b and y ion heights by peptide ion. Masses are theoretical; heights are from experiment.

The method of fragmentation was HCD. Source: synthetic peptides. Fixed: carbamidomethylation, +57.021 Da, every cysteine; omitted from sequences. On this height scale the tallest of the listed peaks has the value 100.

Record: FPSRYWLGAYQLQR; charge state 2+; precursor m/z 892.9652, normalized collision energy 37
Masse 175.12, Int. 100 [y1]
Masse 245.13, Int. 17 [b2]
Masse 303.18, Int. 18 [y2]
Masse 332.16, Int. 9 [b3]
Masse 416.26, Int. 11 [y3]
Masse 488.26, Int. 35 [b4]
Masse 707.38, Int. 15 [y5]
Masse 770.90, Int. 9 [y12++]
Masse 778.42, Int. 21 [y6]
Masse 819.43, Int. 31 [y13++]
Masse 835.44, Int. 91 [y7]
Masse 837.40, Int. 10 [b6]
Masse 948.53, Int. 59 [y8]
Masse 950.49, Int. 21 [b7]
Masse 1007.51, Int. 19 [b8]
Masse 1078.55, Int. 46 [b9]
Masse 1134.61, Int. 64 [y9]
Masse 1241.61, Int. 29 [b10]
Masse 1297.67, Int. 55 [y10]
Masse 1369.67, Int. 18 [b11]

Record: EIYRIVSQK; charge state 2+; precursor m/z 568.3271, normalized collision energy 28
Masse 147.11, Int. 68 [y1]
Masse 243.13, Int. 14 [b2]
Masse 275.17, Int. 13 [y2]
Masse 362.20, Int. 68 [y3]
Masse 447.26, Int. 16 [y7++]
Masse 461.27, Int. 11 [y4]
Masse 503.81, Int. 20 [y8++]
Masse 562.30, Int. 18 [b4]
Masse 574.36, Int. 9 [y5]
Masse 675.38, Int. 17 [b5]
Masse 730.46, Int. 7 [y6]
Masse 774.45, Int. 90 [b6]
Masse 861.48, Int. 51 [b7]
Masse 893.52, Int. 47 [y7]
Masse 989.54, Int. 100 [b8]

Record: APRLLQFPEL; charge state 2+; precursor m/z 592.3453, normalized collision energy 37
Masse 132.10, Int. 8 [y1]
Masse 169.10, Int. 2 [b2]
Masse 261.14, Int. 7 [y2]
Masse 276.19, Int. 2 [b5++]
Masse 325.20, Int. 11 [b3]
Masse 340.22, Int. 3 [b6++]
Masse 358.20, Int. 62 [y3]
Masse 413.75, Int. 1 [b7++]
Masse 438.28, Int. 7 [b4]
Masse 505.27, Int. 8 [y4]
Masse 551.37, Int. 25 [b5]
Masse 679.42, Int. 100 [b6]
Masse 826.49, Int. 78 [b7]
Masse 1015.59, Int. 1 [y8]
Masse 1052.59, Int. 14 [b9]